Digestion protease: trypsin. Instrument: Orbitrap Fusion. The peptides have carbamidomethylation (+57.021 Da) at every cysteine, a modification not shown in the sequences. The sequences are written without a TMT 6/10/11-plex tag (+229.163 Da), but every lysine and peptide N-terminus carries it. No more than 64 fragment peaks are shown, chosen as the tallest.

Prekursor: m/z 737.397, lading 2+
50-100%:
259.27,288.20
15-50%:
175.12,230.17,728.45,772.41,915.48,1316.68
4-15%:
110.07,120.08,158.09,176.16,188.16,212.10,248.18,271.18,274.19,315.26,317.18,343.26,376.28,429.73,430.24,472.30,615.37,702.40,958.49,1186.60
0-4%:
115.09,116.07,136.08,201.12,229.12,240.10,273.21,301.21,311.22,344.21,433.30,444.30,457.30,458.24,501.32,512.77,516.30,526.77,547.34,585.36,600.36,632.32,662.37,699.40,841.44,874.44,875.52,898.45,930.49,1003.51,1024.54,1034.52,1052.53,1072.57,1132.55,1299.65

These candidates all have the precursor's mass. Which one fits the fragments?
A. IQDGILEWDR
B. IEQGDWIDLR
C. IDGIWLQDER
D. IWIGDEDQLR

B = IEQGDWIDLR. For the b and y ions, the match counts are 2 for A, 10 for B, 2 for C and 4 for D.

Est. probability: 99%
Fragment annotation: y2 (288.20), tag ion (230.17), b5 (772.41), y1 (175.12), b1 (343.26), b2 (472.30), a1 (315.26), y5 (702.40), b8 (1186.60), b6 (958.49), y2-NH3 (271.18), y1-NH3 (158.09), b3 (600.36), a6 (930.49), a2 (444.30), y7 (874.44)